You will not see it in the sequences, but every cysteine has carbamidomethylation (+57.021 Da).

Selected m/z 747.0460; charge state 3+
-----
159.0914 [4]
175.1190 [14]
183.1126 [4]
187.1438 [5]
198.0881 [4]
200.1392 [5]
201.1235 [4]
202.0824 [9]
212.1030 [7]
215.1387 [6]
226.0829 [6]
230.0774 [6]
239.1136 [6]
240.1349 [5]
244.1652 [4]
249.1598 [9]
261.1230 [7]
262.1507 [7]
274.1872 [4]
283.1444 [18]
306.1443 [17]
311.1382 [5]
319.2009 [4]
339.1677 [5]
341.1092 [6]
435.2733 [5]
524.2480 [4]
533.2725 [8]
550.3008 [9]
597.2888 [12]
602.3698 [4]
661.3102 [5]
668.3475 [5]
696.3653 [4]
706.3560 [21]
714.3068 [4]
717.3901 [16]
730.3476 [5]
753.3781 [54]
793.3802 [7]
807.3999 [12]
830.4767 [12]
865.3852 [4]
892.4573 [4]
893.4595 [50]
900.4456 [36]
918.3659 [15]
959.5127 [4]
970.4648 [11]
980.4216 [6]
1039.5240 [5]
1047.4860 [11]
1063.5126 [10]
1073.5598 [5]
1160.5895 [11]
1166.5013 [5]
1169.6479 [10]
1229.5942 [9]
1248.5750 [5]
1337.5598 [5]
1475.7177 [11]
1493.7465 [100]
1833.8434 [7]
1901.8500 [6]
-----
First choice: (-17.03)-QVQNAHTGLDLSVPQHQEVR
Conf.: high, 90%
Competing matches: none close
Modified residues: cyclisation to pyroglutamate on the N-terminus
Molecular formula: C95H151N31O32
Calculated monoisotopic mass: 2238.1141 Da
Bonds covered: 8 of 19
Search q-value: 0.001
Protein: HCLS1-binding protein 3 (Hs1bp3, Q3TC93)
Measured neutral mass: 2238.116 Da
Order taken from the database: Q1-Q3, N4-A5, T7-D10, L11-V13, P14-Q15, H16-E18
What each peak is: 175.1190 -> y1; 183.1126 -> a2; 274.1872 -> y2; 339.1677 -> b3; 524.2480 -> b5; 661.3102 -> b6; 668.3475 -> y5; 893.4595 -> y7; 1047.4860 -> b10; 1229.5942 -> b12-H2O

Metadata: Species: Mus musculus. Conditions of this sample: strain: NOD; material: pancreatic islets. enzyme=trypsin. Mass spectrometer: timsTOF. The peak lists were processed by MaxQuant, which moves fragments of known charge to their 1+ m/z.